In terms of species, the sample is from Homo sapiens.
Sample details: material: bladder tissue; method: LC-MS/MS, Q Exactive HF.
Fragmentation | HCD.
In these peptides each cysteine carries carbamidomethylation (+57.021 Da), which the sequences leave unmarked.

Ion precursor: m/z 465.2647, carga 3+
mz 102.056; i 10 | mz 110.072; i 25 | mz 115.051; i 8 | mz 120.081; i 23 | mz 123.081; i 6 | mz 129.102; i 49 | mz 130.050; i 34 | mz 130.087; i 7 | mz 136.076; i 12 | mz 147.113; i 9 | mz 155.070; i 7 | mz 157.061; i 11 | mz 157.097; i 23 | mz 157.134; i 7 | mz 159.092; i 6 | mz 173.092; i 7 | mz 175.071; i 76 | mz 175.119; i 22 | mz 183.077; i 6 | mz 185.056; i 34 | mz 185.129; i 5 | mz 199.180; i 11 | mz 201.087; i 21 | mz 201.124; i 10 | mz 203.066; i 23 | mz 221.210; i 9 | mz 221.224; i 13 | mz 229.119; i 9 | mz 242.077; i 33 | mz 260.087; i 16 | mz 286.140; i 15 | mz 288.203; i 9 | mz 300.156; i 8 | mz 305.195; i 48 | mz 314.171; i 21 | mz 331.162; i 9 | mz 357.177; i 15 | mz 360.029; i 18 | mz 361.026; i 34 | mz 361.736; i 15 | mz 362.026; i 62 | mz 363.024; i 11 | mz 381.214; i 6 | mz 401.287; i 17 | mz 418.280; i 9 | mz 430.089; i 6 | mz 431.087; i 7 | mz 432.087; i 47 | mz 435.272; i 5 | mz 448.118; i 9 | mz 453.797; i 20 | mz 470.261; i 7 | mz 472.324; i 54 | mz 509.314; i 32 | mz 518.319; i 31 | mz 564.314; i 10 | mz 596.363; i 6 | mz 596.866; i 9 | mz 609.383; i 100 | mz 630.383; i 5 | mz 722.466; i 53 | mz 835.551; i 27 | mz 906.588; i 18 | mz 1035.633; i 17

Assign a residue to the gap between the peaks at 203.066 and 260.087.
gap=57.021; residue=glycine (G); residue mass=57.021

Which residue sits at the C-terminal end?
Arginine (R)

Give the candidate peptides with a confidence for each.
N[+0.9840]SGVEALIHAILR
P(correct): 0.99

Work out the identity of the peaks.
imm E at 102.056 | imm H at 110.072 | GV-CO internal at 129.102 | GV internal at 157.097 | AL-CO internal at 157.134 | EA-CO internal at 173.092 | a2 at 175.071 | y1 at 175.119 | EA-H2O internal at 183.077 | b2-H2O at 185.056 | AL internal at 185.129 | EA internal at 201.087 | VE-CO internal at 201.124 | b2 at 203.066 | VE internal at 229.119 | b3-H2O at 242.077 | b3 at 260.087 | GVE internal at 286.140 | y2 at 288.203 | VEA internal at 300.156 | y5^2 at 305.195 | EAL internal at 314.171 | GVEA internal at 357.177 | y6^2 at 361.736 | y3 at 401.287 | y7^2 at 418.280 | ALIH internal at 435.272 | y8^2 at 453.797 | y4 at 472.324 | y9-H2O^2 at 509.314 | y9^2 at 518.319 | y11^2 at 596.363 | y11^2 13C at 596.866 | y5 at 609.383 | y6 at 722.466 | y7 at 835.551 | y8 at 906.588 | y9 at 1035.633

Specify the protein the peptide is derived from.
Junction plakoglobin (JUP, P14923), residues 432 to 444.

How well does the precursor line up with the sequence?
Calculated m/z: 465.2648; error: -0.2 ppm.

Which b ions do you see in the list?
b2 and b3.

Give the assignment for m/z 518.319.
Ion y9^2 is the peak at m/z 518.319: the last 9 residues (EALIHAILR), charge 2+.